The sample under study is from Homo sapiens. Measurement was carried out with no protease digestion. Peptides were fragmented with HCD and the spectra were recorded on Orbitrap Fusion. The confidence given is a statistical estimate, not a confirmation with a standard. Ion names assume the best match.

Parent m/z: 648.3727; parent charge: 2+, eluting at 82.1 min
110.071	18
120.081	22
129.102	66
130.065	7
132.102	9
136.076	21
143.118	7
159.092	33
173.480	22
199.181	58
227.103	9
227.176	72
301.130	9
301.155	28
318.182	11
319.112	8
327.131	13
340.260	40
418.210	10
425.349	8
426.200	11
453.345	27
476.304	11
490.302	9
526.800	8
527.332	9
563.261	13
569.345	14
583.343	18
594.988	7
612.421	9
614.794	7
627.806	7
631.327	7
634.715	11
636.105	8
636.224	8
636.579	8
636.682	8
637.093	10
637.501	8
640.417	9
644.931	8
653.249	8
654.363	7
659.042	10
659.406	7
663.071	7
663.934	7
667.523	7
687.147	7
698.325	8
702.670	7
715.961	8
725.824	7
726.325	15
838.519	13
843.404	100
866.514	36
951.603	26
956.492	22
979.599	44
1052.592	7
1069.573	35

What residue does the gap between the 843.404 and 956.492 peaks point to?
Subtraction gives 113.088, which matches the residue mass of leucine or isoleucine (L/I) (113.084).

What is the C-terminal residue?
Valine, V.

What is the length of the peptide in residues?
11 residues.

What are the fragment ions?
{"y7": 843.404, "b2": 227.176, "a2": 199.181, "b3": 340.260, "y9": 1069.573, "b4": 453.345, "y8": 956.492, "immonium Y": 136.076, "immonium H": 110.071, "internal-PDNVHY": 726.325, "internal-PDNVH": 563.261, "internal-PDN": 327.131, "internal-PDNV": 426.200, "y3": 418.210, "a4": 425.349, "y5": 631.327}

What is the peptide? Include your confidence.
1. IILLPDNVHYV (99%)